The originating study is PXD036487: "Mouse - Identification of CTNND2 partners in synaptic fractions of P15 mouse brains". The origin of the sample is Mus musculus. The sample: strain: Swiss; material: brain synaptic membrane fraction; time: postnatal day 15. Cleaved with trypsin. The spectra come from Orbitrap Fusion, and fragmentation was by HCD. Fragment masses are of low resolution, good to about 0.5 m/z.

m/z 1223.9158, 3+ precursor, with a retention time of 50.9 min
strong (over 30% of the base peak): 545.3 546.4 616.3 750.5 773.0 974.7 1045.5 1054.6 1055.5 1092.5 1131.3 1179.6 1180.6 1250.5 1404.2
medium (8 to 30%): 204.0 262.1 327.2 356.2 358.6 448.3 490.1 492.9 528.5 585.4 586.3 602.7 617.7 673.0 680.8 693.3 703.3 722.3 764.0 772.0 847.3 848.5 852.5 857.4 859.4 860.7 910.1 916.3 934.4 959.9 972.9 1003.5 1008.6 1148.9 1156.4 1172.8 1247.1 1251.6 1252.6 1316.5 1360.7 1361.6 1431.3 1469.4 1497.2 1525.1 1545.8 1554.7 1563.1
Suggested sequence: LGVPHNQLGSQTGATTPSAESLGSEASGTSGSSAPGESR
Estimated probability: 0.90
Modifications: none
Calculated mass: 3668.7150 Da
Precursor error: +2.9 ppm
Intensity explained: 48%
Bond coverage: 14 of 38
Species: Mus musculus
Precursor neutral mass: 3668.726 Da
Stretches of unproven order: L1-L8, G9-S10, Q11-A14, P17-E25, G28-T29, G31-S32, G36-E37, S38-R39
Fragment assignments: 545.3: y5 | 1250.5: y14 | 616.3: y6 | 1179.6: y13 | 1054.6: y23 2+ | 1092.5: y12 | 546.4: y5 isotope | 1180.6: y13 isotope | 1045.5: y23-H2O 2+ | 1251.6: y14 isotope | 847.3: y9 | 1545.8: b16-NH3 | 1008.6: b21-H2O 2+ | 916.3: b9 or y10-H2O | 680.8: b14 2+ | 1003.5: b10 | 934.4: y10 | 1361.6: y15-H2O | 1360.7: b14 | 1563.1: b34 2+ | 703.3: y7 | 859.4: b8 | 262.1: y2 | 848.5: y9 isotope | 448.3: y4